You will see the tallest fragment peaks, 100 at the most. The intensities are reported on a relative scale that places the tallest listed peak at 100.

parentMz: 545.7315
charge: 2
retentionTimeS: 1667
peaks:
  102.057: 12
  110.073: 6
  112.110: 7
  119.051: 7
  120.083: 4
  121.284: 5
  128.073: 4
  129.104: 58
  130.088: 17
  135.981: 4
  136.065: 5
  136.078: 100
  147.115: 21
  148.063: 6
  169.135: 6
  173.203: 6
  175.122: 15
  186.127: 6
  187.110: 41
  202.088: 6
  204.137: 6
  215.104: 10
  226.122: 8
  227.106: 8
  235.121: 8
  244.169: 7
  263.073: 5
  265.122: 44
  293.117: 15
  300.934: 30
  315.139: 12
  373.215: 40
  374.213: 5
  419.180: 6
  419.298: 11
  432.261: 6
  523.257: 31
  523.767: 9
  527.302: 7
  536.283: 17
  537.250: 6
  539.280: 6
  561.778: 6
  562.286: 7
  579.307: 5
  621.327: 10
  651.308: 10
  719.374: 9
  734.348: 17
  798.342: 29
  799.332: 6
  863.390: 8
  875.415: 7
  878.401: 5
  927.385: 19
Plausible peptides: {"YEM(+15.99)DYPEK": "confident, 99%"}
Formula: C48H67N9O18S
Calculated monoisotopic mass: 1089.4325 Da
Error: +14.6 ppm
Backbone bonds with an ion: 6 of 7
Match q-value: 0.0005
From protein: Glycosyltransferase (CKN69_00195, A0A7Z8G679)
Protein positions: 52-59
Protein's organism: Carnobacterium divergens
Residues the ladder does not order: P6-E7
Matched peaks:
136.08	imm(Y)
129.10	y1-H2O
265.12	a2
373.22	y3
798.34	y6
147.12	y1
927.39	y7
734.35	y6-CH4SO
536.28	y4
130.09	y1-NH3
293.12	b2
102.06	imm(E)
651.31	y5
863.39	y7-CH4SO

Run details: Recorded for this sample: material: bacterial cells; medium: meat simulation medium; time: exponential growth phase. The proteins had been digested by trypsin. Fragmentation by HCD; spectra measured on Q Exactive HF-X.